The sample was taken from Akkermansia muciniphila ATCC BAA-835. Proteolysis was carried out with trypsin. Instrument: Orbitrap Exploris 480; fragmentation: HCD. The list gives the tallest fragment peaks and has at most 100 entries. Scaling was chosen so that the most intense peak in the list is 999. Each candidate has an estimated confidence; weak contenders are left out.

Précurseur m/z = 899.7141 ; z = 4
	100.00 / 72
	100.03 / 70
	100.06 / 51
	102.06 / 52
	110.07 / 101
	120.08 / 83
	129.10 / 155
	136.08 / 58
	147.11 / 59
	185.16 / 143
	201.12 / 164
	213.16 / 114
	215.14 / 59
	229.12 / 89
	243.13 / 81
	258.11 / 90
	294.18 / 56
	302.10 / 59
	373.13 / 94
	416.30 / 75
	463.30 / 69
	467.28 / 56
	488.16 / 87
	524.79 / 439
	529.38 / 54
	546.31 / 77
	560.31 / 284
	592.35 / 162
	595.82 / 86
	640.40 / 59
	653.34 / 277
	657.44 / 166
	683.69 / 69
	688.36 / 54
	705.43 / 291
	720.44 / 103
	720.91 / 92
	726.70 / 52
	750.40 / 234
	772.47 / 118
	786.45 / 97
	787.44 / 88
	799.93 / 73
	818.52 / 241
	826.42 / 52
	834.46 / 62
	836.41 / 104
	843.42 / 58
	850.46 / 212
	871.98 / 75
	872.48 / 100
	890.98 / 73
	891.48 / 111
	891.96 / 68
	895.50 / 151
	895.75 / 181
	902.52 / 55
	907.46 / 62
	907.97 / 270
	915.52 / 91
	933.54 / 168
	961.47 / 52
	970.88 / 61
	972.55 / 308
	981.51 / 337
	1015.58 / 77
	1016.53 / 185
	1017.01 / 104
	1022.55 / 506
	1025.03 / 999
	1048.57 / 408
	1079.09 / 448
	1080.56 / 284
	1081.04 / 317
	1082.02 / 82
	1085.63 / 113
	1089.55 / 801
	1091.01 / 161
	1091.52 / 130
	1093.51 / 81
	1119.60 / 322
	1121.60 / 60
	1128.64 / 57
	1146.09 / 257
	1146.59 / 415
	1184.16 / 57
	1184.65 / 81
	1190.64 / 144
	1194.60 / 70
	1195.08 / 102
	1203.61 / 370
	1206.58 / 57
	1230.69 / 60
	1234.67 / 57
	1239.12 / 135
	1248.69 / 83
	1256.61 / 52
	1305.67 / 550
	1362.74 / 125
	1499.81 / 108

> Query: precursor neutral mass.
M = (m/z − 1.00728) × 4 = 3594.827 Da.

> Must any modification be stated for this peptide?
Modifications to report: none.

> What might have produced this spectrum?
{"VILHELLDDAADLESFDTVHNYIAEDQIIRK": 0.99}

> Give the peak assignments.
1025.03: y17++, 1089.55: y18++, 1305.67: b12, 524.79: b9++, 1146.59: y19++ iso1, 1048.57: b9, 1203.61: y20++, 981.51: y16++, 1119.60: b10, 1081.04: y18-NH3++, 972.55: y8, 705.43: b6, 560.31: b10++, 653.34: b12++, 907.97: y15++, 1146.09: y19++, 818.52: b7, 750.40: y12++, 850.46: y14++, 933.54: b8, 657.44: y5, 201.12: int. TV, 592.35: b5, 129.10: y1-H2O, 1190.64: b11, 185.16: a2, 1239.12: y21++, 1362.74: y11, 772.47: y6, 213.16: b2, 1085.63: y9, 1499.81: y12, 1195.08: y20-NH3++, 110.07: immonium H, 373.13: int. EDQ, 258.11: int. DAA, 229.12: int. LD, 595.82: b11++, 1248.69: y10, 120.08: immonium F, 243.13: int. EL, 416.30: y3, 799.93: y13++, 1194.60: y20-H2O++, 463.30: b4, 683.69: y17+++, 1230.69: y10-H2O, 302.10: int. DDA, 147.11: y1, 215.14: int. EL-CO, 136.08: immonium Y, 467.28: b8++, 529.38: y4, 102.06: immonium E, 826.42: y21+++, 726.70: y18+++